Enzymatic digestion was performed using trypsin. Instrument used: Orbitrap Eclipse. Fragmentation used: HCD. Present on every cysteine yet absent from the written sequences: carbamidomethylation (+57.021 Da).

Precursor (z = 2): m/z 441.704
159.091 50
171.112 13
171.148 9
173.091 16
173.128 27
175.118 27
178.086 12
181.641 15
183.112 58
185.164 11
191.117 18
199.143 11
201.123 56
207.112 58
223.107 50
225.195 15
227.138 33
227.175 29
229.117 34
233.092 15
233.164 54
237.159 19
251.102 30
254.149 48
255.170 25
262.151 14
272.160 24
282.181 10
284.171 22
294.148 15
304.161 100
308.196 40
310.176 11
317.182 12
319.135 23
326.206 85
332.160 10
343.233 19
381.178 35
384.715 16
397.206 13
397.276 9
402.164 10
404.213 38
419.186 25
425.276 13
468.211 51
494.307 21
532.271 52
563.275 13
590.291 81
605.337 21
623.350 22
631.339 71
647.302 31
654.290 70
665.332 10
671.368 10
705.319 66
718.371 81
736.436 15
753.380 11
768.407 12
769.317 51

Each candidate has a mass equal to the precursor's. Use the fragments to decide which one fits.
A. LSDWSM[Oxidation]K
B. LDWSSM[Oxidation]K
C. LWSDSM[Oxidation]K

LDWSSM[Oxidation]K, option B. Per candidate, the matched b and y ions number 4 for A, 6 for B and 3 for C.

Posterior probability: 0.99
Peak labels:
159.09 imm(W)
201.12 a(2)
229.12 b(2)
294.15 y(2)
317.18 y(3)-CH4SO
319.14 y(5)-NH3^2
381.18 y(3)
404.21 y(4)-CH4SO
468.21 y(4)
590.29 y(5)-CH4SO
654.29 y(5)
705.32 y(6)-CH4SO
769.32 y(6)